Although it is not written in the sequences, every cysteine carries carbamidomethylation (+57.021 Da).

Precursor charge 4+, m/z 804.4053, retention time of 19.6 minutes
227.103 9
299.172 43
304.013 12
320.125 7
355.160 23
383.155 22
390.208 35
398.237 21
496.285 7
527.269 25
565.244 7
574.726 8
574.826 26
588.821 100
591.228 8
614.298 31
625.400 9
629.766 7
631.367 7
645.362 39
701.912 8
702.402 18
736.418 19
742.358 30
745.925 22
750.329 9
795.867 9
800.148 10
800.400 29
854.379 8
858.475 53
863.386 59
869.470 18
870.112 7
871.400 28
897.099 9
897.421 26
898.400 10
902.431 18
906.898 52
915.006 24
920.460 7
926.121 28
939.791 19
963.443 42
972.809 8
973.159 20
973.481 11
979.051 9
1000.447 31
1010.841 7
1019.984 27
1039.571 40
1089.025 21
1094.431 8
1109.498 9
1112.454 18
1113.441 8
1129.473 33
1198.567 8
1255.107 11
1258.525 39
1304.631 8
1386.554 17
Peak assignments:
- 227.103: int PE
- 299.172: b3
- 390.208: y3
- 398.237: b4
- 527.269: y4
- 565.244: y9++
- 588.821: b11++
- 614.298: y5
- 625.400: b6
- 629.766: y10++
- 645.362: b12++
- 701.912: b13++
- 736.418: b14-H2O++
- 742.358: y6
- 750.329: y12++
- 800.148: p-NH3++++
- 800.400: p-NH3++++ 13C
- 854.379: y7-NH3
- 858.475: b16++
- 863.386: y14++
- 869.470: b8
- 871.400: y7
- 897.099: y23+++
- 898.400: y15-NH3++
- 906.898: y15++
- 915.006: b17++
- 939.791: y24+++
- 963.443: y16++
- 972.809: y25+++
- 979.051: b18++
- 1000.447: y8
- 1019.984: y17++
- 1039.571: b10
- 1112.454: y9-NH3
- 1129.473: y9
- 1258.525: y10
Top hit: GQIVKVEDGLHIISPELQEEEEQSHSQR, 0.99
Modifications: none; Calculated monoisotopic mass: 3213.5902 Da; Precursor error: +0.6 ppm; Intensity explained: 72%; Bonds covered: 20 of 27; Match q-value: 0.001; Observed mass: 3213.592 Da

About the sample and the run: Cleavage enzyme: trypsin. For these measurements the instrument was Q Exactive HF and fragmentation was done by HCD.